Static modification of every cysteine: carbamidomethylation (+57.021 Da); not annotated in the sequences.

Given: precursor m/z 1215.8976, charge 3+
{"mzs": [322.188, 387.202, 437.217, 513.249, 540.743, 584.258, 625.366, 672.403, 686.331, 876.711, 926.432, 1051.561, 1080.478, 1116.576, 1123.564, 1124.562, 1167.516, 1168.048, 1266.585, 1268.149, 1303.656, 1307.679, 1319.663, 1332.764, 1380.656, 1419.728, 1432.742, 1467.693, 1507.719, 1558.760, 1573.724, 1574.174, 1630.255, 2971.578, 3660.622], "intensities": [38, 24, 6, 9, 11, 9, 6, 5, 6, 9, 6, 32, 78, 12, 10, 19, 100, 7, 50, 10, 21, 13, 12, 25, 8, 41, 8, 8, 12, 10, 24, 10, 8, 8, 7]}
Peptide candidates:
  SLWIGYSFLMHTAAGDEGGGQSLVSPGSCLEDFR isolated at M+1 (low, 55%)
  SLWIGYSFLMHTAAGDEGGGQ[Deamidated]SLVSPGSCLEDFR (very low, 5%)
The extra dalton could be deamidation or an isotope peak.
Measured neutral mass: 3644.671 Da (M+1 peak)
Fragment assignments for the leading candidate:
1167.52,y10
1080.48,y9
1266.59,y11
322.19,y2
387.20,b3
540.74,y9^2+
584.26,y10^2+
437.22,y3

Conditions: Source organism: Homo sapiens. Experimental condition: material: lung tissue; clinical group: adjacent non-malignant lung tissue; method: nanoLC-MS/MS, Q Exactive Plus, data-dependent, label-free. For digestion, trypsin was used. Spectra were acquired by HCD fragmentation.